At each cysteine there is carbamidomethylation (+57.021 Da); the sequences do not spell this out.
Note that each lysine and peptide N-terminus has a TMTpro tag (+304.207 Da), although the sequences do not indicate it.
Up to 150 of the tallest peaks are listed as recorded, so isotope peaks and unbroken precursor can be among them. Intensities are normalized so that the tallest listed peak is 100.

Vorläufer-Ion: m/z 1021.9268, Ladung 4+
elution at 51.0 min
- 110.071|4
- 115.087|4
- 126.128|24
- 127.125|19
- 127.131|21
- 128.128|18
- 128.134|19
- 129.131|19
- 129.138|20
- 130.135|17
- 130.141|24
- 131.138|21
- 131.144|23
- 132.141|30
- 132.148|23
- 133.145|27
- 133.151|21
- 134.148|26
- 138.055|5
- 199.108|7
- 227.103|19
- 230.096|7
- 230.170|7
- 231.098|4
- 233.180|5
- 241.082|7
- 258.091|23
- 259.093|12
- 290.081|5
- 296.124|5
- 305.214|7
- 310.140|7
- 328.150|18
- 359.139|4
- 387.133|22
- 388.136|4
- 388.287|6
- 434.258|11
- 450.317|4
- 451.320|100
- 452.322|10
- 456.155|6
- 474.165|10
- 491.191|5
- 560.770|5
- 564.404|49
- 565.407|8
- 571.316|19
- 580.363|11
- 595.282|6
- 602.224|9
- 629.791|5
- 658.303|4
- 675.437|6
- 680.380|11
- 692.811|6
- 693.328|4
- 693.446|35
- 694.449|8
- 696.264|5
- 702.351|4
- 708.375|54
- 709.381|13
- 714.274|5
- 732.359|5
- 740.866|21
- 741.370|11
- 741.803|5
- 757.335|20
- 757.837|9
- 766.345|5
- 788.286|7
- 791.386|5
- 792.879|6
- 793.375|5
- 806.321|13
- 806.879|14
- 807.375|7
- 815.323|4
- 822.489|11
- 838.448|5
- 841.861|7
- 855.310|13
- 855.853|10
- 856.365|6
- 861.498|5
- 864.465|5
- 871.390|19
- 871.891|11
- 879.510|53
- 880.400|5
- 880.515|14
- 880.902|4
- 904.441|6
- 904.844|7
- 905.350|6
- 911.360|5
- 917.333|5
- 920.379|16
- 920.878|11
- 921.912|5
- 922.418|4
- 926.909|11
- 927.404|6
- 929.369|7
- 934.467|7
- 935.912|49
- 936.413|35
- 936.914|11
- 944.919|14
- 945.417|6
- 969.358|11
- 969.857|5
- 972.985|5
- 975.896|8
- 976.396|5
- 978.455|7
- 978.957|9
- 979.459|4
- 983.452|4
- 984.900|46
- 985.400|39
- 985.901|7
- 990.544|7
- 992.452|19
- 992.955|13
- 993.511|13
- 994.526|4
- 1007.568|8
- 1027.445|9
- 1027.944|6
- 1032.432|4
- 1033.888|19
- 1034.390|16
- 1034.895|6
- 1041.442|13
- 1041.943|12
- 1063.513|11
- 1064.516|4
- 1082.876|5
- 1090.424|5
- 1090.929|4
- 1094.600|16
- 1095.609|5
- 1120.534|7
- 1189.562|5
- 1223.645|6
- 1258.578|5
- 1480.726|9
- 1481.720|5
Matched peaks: 451.320 (y1) | 708.375 (b3) | 879.510 (y5) | 564.404 (y2) | 693.446 (y3) | 132.141 (reporter) | 133.145 (reporter) | 134.148 (reporter) | 130.141 (reporter) | 126.128 (reporter) | 258.091 (internal PC) | 132.148 (reporter) | 131.144 (reporter) | 387.133 (internal PCE) | 127.131 (reporter) | 131.138 (reporter) | 740.866 (y10++) | 133.151 (reporter) | 129.138 (reporter) | 129.131 (reporter) | 571.316 (b2) | 227.103 (internal PE) | 1033.888 (b15-H3PO4++) | 127.125 (reporter) | 128.134 (reporter) | 328.150 (internal PET) | 128.128 (reporter) | 130.135 (reporter) | 1034.390 (b15-H3PO4++ 13C) | 1094.600 (y7) | 880.515 (y5 13C) | 709.381 (b3 13C) | 855.310 (b12-H3PO4++) | 259.093 (internal EE) | 1063.513 (b6) | 822.489 (y4) | 741.370 (y10++ 13C) | 434.258 (b1) | 969.358 (b14-H3PO4++) | 680.380 (a3) | 452.322 (y1 13C) | 474.165 (internal PCES) | 602.224 (internal PCESQ) | 1480.726 (y10) | 565.407 (y2 13C) | 694.449 (y3 13C) | 1007.568 (y6) | 310.140 (internal PET-H2O) | 305.214 (intact tag) | 904.844 (b13-H3PO4++) | 199.108 (internal TP) | 1120.534 (b7) | 230.096 (internal PC-CO) | 990.544 (y6-NH3) | 241.082 (internal EE-H2O) | 934.467 (b5) | 595.282 (b8-H3PO4++) | 904.441 (y13++) | 1223.645 (y8) | 675.437 (y3-H2O) | 1034.895 (b15-H3PO4++ 13C2) | 905.350 (b13-H3PO4++ 13C) | 560.770 (b7++) | 1082.876 (b15++) | 1095.609 (y7 13C) | 732.359 (y10-NH3++) | 1481.720 (y10 13C) | 969.857 (b14-H3PO4++ 13C) | 714.274 (internal PETPCE) | 861.498 (y5-H2O) | 1090.424 (b16-H3PO4++) | 1189.562 (b8-H3PO4) | 791.386 (y11++) | 290.081 (internal CE) | 231.098 (internal ET) | 1090.929 (b16-H3PO4++ 13C) | 1064.516 (b6 13C) | 388.136 (internal PCE 13C) | 110.071 (imm(H)) | 359.139 (internal TPC)
Top hit: EHHPEEGS[Phospho]S[Phospho]GS[Phospho]EVEEIPETPCESQGEELK - 98%
Formula: C148[13C]14H255N38[15N]4O72P3S; Error: -2.1 ppm; Intensity explained: 64%; From protein: TP53-binding protein 1 (TP53BP1, Q12888); Residues: 652-680; Taxon: Homo sapiens; Measured neutral mass: 4083.678 Da; Residues whose order the peaks leave open: P4-E5, S8-E15, P17-E18, P20-C21

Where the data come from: The sample analysed here came from Homo sapiens. Experimental condition: strain: HEC-50B; material: cells; time: 12 days culture; extract: phosphopeptides (Fe-NTA enrichment); mixed conditions: wild type and MAPK14 knockout, 2D monolayer and 3D spheroid; fraction: 1. The digesting enzyme was trypsin. Instrument: Orbitrap Exploris 480 (fragmentation by HCD).